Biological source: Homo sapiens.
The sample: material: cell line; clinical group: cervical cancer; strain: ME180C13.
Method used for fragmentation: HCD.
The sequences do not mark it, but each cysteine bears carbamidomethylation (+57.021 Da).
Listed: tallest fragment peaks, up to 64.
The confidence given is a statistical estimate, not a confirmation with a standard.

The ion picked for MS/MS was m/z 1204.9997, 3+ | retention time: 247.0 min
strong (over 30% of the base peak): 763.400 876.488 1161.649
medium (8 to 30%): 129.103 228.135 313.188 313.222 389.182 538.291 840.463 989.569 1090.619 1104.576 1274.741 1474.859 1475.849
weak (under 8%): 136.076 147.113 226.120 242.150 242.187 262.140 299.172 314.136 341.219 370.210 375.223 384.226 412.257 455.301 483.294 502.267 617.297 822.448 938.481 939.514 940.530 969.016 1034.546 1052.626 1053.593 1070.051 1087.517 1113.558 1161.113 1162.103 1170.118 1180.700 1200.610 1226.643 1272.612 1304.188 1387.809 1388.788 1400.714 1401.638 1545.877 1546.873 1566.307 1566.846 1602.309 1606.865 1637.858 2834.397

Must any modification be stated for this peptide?
No, none to report.

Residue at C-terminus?
Lysine, i.e. K.

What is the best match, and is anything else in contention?
VGAIAAGNSVVLKPSELSENMASLLATIIPQYLDK (prob. 99%)

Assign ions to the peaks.
763.40 y6+, 1161.65 y10+, 876.49 y7+, 1090.62 y9+, 1274.74 y11+, 989.57 y8+, 228.14 b3+, 1475.85 b16-H2O+, 1104.58 b23-H2O++, 1474.86 y13+, 538.29 y4+, 840.46 b10+, 313.22 a4+, 129.10 a2+, 389.18 int PQY, 313.19 int KPS, 969.02 b20++, 617.30 int PQYLD, 226.12 int PQ, 1052.63 b12+, 1387.81 y12+, 262.14 y2+, 502.27 int IPQY, 1034.55 b21++, 1304.19 b27-NH3++, 242.15 int GAI, 1546.87 y14+ isotope, 939.51 b11+, 822.45 b10-H2O+, 1545.88 y14+, 412.26 b5+, 483.29 b6+, 1070.05 b22++, 375.22 y3+, 1180.70 b13+, 1113.56 b23++, 242.19 int LK, 341.22 b4+, 1226.64 b25++, 147.11 y1+, 455.30 a6+, 1170.12 b24++, 136.08 Y immonium, 314.14 int PSE, 1161.11 b24-H2O++